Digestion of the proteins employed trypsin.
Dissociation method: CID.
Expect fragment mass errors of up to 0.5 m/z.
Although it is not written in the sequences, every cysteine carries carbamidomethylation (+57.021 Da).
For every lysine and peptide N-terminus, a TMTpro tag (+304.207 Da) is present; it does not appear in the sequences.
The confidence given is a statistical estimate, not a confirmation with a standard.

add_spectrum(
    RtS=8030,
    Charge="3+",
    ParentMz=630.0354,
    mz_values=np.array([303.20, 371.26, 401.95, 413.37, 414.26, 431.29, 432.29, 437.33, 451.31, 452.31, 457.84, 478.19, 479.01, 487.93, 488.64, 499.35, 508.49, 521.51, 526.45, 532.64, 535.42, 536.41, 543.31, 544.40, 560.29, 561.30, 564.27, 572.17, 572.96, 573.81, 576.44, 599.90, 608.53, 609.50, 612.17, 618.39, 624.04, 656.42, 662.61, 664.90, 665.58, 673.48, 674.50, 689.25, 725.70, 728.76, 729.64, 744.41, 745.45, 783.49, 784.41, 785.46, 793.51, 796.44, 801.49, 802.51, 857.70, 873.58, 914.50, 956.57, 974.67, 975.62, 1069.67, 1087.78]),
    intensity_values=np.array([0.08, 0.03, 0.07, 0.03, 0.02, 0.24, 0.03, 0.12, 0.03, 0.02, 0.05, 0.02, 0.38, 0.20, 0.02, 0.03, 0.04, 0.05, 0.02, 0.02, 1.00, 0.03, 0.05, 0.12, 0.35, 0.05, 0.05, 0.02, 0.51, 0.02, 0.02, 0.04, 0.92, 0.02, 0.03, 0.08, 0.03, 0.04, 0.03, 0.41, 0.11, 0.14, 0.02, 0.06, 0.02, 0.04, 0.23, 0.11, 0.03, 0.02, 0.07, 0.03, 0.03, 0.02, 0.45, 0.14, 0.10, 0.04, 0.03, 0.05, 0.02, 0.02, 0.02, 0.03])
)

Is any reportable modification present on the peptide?
Nope.

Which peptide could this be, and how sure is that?
LAAELATLGALEQQR
Confidence: very strong

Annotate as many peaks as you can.
303.20 -> y2 | 431.29 -> y3 | 432.29 -> y3 13C | 437.33 -> b6 2+ | 457.84 -> y8 2+ | 479.01 -> b7-H2O 2+ | 487.93 -> b7 2+ | 508.49 -> y9 2+ | 560.29 -> y4 | 561.30 -> y4 13C | 572.96 -> b9 2+ | 608.53 -> b10 2+ | 664.90 -> y12 2+ or b11 2+ | 673.48 -> y5 | 674.50 -> y5 13C | 729.64 -> b12 2+ | 744.41 -> y6 | 745.45 -> y6 13C | 793.51 -> b13 2+ | 801.49 -> y7 | 857.70 -> b14 2+ | 873.58 -> b6 | 914.50 -> y8 | 956.57 -> b7-H2O | 974.67 -> b7 | 1087.78 -> b8

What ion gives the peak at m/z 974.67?
The peak at m/z 974.67 comes from b7, that is, the first 7 residues (LAAELAT), charge 1+.